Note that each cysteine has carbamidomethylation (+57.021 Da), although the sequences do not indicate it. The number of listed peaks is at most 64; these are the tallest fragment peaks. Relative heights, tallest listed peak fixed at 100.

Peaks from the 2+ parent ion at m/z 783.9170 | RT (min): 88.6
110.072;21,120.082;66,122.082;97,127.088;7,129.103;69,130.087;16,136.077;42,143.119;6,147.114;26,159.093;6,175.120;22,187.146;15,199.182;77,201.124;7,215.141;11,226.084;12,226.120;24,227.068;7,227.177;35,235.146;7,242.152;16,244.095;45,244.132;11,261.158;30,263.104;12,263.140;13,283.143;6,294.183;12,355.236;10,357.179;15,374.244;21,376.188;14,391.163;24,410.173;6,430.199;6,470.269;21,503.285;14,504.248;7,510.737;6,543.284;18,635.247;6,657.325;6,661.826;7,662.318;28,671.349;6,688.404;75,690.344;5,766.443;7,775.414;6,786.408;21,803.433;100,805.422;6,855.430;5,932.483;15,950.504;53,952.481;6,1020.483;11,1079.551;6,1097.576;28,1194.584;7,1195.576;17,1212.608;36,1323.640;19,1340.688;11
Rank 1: LLQDFFNGKELDK
How sure: 99%
PTMs: none | Elemental formula: C72H111N17O22 | Calculated mass: 1565.8090 Da | Error: +6.7 ppm | Share of listed intensity explained: 59% | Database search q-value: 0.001 | Source protein: Heat shock protein family A (Hsp70) member 8 (A0A5F9DTH8) | Location: 113-125 | Neutral mass: 1565.819 Da
Interpreted peaks:
y_7 803.433
a_2 199.182
y_1-H2O 129.103
immonium F 120.082
y_8 950.504
int. QD 244.095
y_10 1212.608
b_2 227.177
y_11-NH3 2+ 662.318
y_9 1097.576
y_1 147.114
int. QDF 391.163
y_7-NH3 786.408
b_4 470.269
y_11-NH3 1323.640
y_10-NH3 1195.576
y_1-NH3 130.087
int. LQ 242.152
y_8-H2O 932.483
int. LQD 357.179
int. DF 263.104
y_2-H2O 244.132
y_11 1340.688
b_3 355.236
y_11-H2O 2+ 661.826
y_10-H2O 1194.584
int. LQDF 504.248
y_9-H2O 1079.551
precursor-NH3 2+ 775.414
int. DFF 410.173

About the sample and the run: The study covers Ixodes scapularis and Oryctolagus cuniculus. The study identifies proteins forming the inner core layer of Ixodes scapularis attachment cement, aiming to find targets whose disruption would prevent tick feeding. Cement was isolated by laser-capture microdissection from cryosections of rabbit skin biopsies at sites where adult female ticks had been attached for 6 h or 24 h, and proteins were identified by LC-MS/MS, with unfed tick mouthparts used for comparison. Experimental condition: extract: urea protein extract, trypsin digest. Proteins were cut into peptides with trypsin. Acquisition was done on Q Exactive HF.